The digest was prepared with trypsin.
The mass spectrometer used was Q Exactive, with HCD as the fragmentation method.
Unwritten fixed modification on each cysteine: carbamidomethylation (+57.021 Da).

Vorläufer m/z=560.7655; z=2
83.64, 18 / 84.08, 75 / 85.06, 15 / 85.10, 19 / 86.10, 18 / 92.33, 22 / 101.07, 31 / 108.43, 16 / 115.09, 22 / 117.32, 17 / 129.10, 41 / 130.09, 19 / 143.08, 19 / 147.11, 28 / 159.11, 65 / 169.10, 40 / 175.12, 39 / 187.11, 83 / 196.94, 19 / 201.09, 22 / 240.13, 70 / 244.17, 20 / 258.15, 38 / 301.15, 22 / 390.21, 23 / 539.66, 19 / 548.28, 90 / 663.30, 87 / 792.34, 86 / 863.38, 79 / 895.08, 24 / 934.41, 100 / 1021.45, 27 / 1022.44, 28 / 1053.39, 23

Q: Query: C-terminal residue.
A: R, arginine.

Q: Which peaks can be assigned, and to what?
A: y1 +R (175.12) | y3 +SQ (390.21) | y5 +SA (548.28) | y6 +D (663.30) | y7 +E (792.34) | y8 +A (863.38) | y9 +A (934.41) | y10 +S (1021.45) | b2 +VS (187.11) | b3 +A (258.15) | b2-H2O (169.10) | b3-H2O (240.13) | a2 (159.11) | int AA-CO (115.09) | int AA (143.08) | int AE (201.09) | imm(Q) (101.07)

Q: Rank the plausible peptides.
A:
1) VSAAEDSASQR (prob. 0.99)